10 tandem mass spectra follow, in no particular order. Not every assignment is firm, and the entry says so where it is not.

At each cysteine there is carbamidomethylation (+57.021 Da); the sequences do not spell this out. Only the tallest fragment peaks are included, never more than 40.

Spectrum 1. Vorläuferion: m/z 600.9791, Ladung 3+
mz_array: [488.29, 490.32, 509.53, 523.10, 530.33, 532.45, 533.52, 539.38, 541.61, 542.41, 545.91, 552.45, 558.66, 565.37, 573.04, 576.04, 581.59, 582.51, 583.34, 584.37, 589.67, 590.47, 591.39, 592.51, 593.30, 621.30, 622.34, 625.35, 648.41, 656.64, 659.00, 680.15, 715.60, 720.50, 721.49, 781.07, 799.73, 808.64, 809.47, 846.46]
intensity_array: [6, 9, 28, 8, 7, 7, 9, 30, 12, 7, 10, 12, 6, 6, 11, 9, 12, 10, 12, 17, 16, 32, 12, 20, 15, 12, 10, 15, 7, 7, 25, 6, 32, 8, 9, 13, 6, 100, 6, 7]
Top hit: QNGIHSFPSLVMFPAR
Est. probability: 90%
Runners-up: none
Modified residues: none
Calculated mass: 1799.9141 Da
Bond coverage: 4 of 15
Annotation:
- 590.47: b11^2
- 509.53: y9^2
- 541.61: b10^2
- 621.30: y5
- 490.32: y4
- 720.50: y6

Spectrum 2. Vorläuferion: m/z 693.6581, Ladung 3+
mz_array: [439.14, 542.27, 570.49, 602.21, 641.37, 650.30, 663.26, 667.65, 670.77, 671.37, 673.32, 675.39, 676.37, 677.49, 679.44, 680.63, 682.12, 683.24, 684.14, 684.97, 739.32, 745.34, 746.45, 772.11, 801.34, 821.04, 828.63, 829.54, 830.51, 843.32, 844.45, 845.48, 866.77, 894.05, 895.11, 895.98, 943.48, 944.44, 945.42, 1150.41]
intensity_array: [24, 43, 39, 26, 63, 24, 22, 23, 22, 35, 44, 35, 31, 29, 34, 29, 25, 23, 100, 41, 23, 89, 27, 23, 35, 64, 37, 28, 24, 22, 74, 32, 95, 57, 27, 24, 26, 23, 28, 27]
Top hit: KQWSNWVDAYQAYYEK
Est. probability: 90%
Runners-up: none
Modified residues: none
Calculated mass: 2077.9534 Da
Bond coverage: 5 of 15
Source protein: Valacyclovir hydrolase (CGI_10026309, K1PJE1)
Residues: 193-208
Annotation:
- 821.04: b13^2
- 673.32: y5
- 801.34: y6
- 1150.41: y9
- 602.21: y4
- 439.14: y3
- 739.32: b12^2

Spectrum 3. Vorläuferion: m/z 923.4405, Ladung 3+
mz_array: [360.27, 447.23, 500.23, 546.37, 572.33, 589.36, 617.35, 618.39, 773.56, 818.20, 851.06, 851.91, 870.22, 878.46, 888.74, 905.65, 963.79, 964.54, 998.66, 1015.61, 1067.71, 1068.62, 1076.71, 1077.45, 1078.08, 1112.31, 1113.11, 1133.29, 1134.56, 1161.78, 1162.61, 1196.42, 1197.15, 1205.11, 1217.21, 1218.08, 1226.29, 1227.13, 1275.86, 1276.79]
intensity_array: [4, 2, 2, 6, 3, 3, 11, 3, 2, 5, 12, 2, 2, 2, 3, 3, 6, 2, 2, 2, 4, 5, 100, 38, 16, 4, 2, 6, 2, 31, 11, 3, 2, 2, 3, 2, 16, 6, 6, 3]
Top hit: AFVEGLPEGLQHECGEGGQNLSVGQR
Est. probability: 50%
Runners-up: AFVEGLPEGIQHECGEGGQNLSVGQR (prob. 50%)
Annotation for the leading candidate:
- 1076.71: y20^2
- 1161.78: y22^2
- 1226.29: y23^2
- 851.06: y24^3
- 617.35: b6
- 1133.29: y21^2
- 1275.86: y24^2
- 963.79: y18^2
- 546.37: y5
- 360.27: y3
- 1112.31: b21^2
- 1067.71: y20-H2O^2
- 618.39: b6+i
- 589.36: a6
- 1217.21: y23-H2O^2
- 878.46: y16^2
- 1015.61: y10
- 773.56: y7
- 447.23: b4

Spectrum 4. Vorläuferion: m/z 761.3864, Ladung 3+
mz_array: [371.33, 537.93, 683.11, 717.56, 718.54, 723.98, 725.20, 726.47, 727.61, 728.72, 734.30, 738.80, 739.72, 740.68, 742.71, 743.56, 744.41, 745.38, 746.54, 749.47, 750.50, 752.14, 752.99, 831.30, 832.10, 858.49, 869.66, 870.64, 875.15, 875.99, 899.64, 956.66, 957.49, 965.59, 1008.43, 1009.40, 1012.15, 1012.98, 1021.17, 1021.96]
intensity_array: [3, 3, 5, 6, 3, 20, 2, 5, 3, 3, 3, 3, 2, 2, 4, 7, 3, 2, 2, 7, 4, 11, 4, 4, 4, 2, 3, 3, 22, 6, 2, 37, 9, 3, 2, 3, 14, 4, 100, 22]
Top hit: LKEYSEVETEAEWIRPFR
Est. probability: 90%
Runners-up: none
Modified residues: none
Calculated mass: 2281.1379 Da
Bond coverage: 5 of 17
Annotation:
- 1021.17: y16^2
- 956.66: y15^2
- 875.15: y14^2
- 723.98: y17^3
- 1012.15: y16-H2O^2
- 717.56: y11^2
- 371.33: b3

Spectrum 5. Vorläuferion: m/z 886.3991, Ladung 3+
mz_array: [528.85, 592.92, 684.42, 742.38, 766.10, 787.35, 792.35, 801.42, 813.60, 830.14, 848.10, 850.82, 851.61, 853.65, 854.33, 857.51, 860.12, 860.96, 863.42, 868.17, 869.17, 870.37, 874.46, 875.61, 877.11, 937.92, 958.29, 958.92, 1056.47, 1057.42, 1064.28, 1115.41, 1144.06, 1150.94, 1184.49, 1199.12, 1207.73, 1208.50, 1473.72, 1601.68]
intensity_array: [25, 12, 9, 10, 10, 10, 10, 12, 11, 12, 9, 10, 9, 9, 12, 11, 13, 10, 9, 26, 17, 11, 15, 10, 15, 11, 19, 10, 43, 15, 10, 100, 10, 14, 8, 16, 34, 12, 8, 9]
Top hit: GENAPSSVGTEDESIGAPTADNEANPK
Est. probability: 60%
Runners-up: none
Annotation:
- 1115.41: b23^2
- 1056.47: y10
- 1207.73: b25^2
- 528.85: y10^2
- 958.29: y19^2
- 1057.42: y10+i
- 1150.94: b24^2
- 592.92: y12^2
- 801.42: b17^2
- 742.38: b8
- 766.10: b16^2
- 792.35: b17-H2O^2
- 787.35: y7
- 1601.68: b17
- 1184.49: y12
- 1473.72: b15

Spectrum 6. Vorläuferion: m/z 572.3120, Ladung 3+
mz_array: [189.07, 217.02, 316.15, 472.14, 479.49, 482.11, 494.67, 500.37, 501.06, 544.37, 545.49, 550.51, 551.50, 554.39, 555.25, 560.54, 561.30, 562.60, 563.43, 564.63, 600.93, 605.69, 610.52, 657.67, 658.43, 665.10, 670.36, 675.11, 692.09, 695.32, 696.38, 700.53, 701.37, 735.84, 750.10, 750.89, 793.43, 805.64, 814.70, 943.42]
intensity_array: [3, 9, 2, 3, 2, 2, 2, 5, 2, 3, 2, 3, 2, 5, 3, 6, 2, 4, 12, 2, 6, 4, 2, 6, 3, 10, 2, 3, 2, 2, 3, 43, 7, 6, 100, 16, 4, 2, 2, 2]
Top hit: SEVAQLEAEKQELLK
Est. probability: 99%
Runners-up: none
Modified residues: none
Calculated mass: 1713.9149 Da
Bond coverage: 5 of 14
Annotation:
- 750.10: y13^2
- 700.53: y12^2
- 665.10: y11^2
- 217.02: b2
- 600.93: y10^2
- 544.37: y9^2
- 189.07: a2
- 316.15: b3

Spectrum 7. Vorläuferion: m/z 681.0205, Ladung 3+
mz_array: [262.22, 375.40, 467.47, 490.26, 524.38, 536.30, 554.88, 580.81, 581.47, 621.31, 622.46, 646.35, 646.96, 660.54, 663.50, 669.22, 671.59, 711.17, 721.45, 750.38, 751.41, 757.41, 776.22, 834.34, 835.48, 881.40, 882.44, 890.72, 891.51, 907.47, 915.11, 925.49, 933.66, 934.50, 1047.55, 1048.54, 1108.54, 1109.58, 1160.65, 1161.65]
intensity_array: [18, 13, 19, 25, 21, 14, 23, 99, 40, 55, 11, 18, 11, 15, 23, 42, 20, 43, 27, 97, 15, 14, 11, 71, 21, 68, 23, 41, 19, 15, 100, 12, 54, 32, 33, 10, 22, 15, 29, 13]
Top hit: LPPEVANLVNLMEMDISR
Est. probability: 99%
Runners-up: none
Modified residues: none
Calculated mass: 2040.0384 Da
Bond coverage: 9 of 17
Source protein: Protein lap4 (CGI_10025025, K1QIL3)
Residues: 75-92
Annotation:
- 580.81: b11^2
- 750.38: y6
- 834.34: b15^2 or b8
- 881.40: y7
- 621.31: y5
- 933.66: b9 or b17^2
- 711.17: b13^2
- 890.72: b16^2
- 1047.55: b10
- 1160.65: b11
- 721.45: b7
- 490.26: y4
- 554.88: y9^2
- 882.44: y7+i
- 1108.54: y9
- 524.38: b10^2
- 467.47: b9^2
- 646.35: b12^2
- 262.22: y2
- 1109.58: y9+i
- 751.41: y6+i
- 536.30: b5
- 1161.65: b11+i
- 622.46: y5+i
- 776.22: b14^2
- 1048.54: b10+i

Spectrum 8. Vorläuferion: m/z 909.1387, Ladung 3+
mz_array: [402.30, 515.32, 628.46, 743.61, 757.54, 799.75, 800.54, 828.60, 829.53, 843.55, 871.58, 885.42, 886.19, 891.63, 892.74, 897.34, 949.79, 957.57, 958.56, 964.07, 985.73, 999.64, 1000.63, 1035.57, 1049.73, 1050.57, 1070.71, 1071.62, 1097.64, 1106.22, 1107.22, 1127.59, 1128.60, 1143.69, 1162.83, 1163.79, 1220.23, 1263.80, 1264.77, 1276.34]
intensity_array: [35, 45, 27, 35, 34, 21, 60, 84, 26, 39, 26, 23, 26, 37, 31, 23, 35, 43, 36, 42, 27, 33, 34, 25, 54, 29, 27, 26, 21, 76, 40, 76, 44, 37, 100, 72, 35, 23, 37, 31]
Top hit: YVGHCLEAANELAGIGIEAEIINLR
Est. probability: 90%
Runners-up: none
Modified residues: only the fixed ones
Calculated mass: 2724.3905 Da
Bond coverage: 10 of 24
Annotation:
- 1162.83: b22^2
- 828.60: y7 or b16^2
- 1106.22: b21^2
- 1127.59: y10
- 1049.73: b20^2
- 515.32: y4
- 1128.60: y10+i
- 957.57: y8
- 402.30: y3
- 949.79: b18^2
- 743.61: b14^2
- 757.54: y6
- 1276.34: b24^2
- 628.46: y5
- 1070.71: y9
- 885.42: b17^2
- 799.75: b15^2

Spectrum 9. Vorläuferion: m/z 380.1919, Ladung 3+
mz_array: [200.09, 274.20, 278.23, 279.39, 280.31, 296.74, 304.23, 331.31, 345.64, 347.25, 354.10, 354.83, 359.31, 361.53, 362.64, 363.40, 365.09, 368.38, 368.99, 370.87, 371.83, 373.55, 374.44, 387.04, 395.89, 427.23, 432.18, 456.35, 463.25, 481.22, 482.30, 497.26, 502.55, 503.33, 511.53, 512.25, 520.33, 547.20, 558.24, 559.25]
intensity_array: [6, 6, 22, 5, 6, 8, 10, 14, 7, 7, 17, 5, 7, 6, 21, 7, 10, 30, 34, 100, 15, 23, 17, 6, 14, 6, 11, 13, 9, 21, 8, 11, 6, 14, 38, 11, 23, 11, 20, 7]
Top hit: VQHLNDQER
Est. probability: 99%
Runners-up: none
Modified residues: none
Calculated mass: 1137.5527 Da
Bond coverage: 7 of 8
Annotation:
- 520.33: y8^2
- 354.10: b6^2
- 331.31: y5^2
- 456.35: y7^2
- 547.20: y4
- 432.18: y3
- 365.09: b3
- 304.23: y2
- 296.74: b5^2
- 274.20: y4^2
- 200.09: a2

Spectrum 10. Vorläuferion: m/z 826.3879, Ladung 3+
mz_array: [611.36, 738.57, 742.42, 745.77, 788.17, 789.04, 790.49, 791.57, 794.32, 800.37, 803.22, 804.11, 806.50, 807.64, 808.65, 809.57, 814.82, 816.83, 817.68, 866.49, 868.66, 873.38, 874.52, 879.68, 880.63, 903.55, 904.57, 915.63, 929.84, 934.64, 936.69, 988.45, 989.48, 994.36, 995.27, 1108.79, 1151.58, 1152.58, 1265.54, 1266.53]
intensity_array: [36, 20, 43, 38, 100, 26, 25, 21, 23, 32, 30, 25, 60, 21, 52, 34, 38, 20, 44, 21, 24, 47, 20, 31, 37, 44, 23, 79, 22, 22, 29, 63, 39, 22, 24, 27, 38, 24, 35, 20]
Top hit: GKLDFNDLPLVNYDMMDAYSR
Est. probability: 90%
Runners-up: none
Modified residues: none
Calculated mass: 2476.1403 Da
Bond coverage: 9 of 20
Annotation:
- 788.17: y13^2
- 988.45: y8
- 873.38: y7
- 903.55: b8
- 742.42: y6
- 989.48: y8+i
- 1151.58: y9
- 745.77: b13^2
- 611.36: y5
- 1265.54: y10
- 803.22: b14^2
- 1108.79: b19^2
- 790.49: b7
- 1152.58: y9+i
- 868.66: b15^2
- 904.57: b8+i
- 1266.53: y10+i
- 874.52: y7+i

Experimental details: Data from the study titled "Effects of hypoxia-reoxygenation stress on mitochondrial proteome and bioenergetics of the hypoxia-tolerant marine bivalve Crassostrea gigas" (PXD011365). Organism(s): Magallana gigas. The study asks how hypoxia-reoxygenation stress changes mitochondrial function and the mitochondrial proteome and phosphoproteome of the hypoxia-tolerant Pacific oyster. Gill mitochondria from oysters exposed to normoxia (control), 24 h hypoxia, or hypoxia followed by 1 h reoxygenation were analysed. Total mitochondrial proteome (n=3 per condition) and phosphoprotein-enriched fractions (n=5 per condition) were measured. The digest was prepared with trypsin. Fragment tolerance: 0.5 m/z.